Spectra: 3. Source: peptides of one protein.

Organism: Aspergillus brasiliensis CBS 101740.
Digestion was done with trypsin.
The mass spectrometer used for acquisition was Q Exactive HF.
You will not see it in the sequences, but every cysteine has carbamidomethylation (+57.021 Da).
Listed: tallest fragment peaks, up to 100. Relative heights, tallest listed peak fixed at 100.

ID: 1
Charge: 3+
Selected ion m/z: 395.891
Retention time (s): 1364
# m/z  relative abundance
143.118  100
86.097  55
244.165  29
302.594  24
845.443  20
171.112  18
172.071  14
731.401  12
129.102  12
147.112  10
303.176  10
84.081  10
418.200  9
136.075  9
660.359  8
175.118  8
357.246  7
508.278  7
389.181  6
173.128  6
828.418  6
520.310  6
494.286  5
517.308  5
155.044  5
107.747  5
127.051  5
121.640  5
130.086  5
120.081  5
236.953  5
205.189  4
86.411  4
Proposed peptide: GIAVNALDREK
Assignment confidence: confident
Alternatives: nothing close
Peak identities:
immonium K-NH3	84.081
immonium L/I	86.097
y1-H2O	129.102
y1-NH3	130.086
a2	143.118
y1	147.112
b2	171.112
y9^2+	508.278
y5	660.359
y6	731.401
y7-NH3	828.418
y7	845.443

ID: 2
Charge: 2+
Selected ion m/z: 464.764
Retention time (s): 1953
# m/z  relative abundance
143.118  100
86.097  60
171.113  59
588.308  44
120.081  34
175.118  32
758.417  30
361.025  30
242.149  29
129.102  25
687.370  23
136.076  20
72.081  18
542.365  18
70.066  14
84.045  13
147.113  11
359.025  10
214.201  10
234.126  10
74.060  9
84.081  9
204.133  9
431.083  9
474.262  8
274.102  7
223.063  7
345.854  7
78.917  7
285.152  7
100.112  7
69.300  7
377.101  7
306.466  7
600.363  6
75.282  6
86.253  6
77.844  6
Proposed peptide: GIAVNALDR
Assignment confidence: confident
Alternatives: nothing close
Peak identities:
immonium V	72.081
immonium L/I	86.097
a2	143.118
b2	171.113
y1	175.118
b3	242.149
internal AVN	285.152
y4	474.262
y5	588.308
y6	687.370
y7	758.417

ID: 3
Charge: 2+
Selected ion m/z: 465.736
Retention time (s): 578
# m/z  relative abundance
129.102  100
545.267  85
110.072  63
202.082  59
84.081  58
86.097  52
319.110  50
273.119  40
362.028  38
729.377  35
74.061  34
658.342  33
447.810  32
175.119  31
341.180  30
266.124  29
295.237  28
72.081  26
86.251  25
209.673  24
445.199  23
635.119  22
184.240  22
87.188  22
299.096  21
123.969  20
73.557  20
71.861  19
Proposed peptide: SNALGSPER
Assignment confidence: confident
Alternatives: nothing close
Peak identities:
immonium L/I	86.097
y1	175.119
b2	202.082
b3	273.119
y5	545.267

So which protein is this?
V-type proton ATPase catalytic subunit A (ASPBRDRAFT_116868, A0A1L9UVR8).

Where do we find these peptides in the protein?
GIAVNALDR (115-123), GIAVNALDREK (115-125), SNALGSPER (386-394).

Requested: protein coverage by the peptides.
Residues covered: 20; residues in the protein: 604; coverage: 3%.